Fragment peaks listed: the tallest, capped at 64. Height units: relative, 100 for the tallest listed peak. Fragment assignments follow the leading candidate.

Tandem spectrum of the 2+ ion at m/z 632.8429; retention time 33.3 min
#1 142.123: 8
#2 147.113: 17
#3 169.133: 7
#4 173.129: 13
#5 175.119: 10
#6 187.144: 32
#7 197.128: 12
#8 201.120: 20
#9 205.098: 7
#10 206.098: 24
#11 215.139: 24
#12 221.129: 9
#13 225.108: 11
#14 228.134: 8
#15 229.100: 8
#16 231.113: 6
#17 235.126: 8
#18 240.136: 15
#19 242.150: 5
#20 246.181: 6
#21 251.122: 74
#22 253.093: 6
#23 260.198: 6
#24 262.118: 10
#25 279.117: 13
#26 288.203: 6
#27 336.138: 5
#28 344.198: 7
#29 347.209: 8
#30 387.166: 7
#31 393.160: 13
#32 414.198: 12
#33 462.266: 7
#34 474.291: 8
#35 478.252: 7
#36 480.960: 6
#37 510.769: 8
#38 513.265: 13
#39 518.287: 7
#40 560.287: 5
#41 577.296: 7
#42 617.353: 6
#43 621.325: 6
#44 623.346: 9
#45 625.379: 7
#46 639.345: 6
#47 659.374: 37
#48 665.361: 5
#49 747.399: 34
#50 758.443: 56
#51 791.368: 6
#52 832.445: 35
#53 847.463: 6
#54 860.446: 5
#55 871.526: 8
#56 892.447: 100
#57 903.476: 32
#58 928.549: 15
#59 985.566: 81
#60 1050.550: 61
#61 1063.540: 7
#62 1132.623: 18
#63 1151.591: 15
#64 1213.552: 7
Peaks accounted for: 147.113 -> y1 | 187.144 -> a2 | 197.128 -> b2-H2O | 215.139 -> b2 | 260.198 -> y2 | 344.198 -> b3-H2O | 518.287 -> y4 | 617.353 -> y5 | 747.399 -> b7 | 832.445 -> y7 | 903.476 -> y8 | 1050.550 -> y9 | 1151.591 -> y10
Call: ITFASQVEELK
Confidence: high, 99%
PTMs: none
Chemical formula: C57H93N13O19
Calculated monoisotopic mass: 1263.6711 Da
Mass error: +0.1 ppm
Share of listed intensity explained: 27%
Bonds covered: 8 of 10

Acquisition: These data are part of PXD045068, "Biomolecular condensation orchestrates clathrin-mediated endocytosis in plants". Taxonomy: Arabidopsis thaliana. Conditions of this sample: strain: PSB-D; material: cell suspension culture. Digest: trypsin. Instrument = Q Exactive.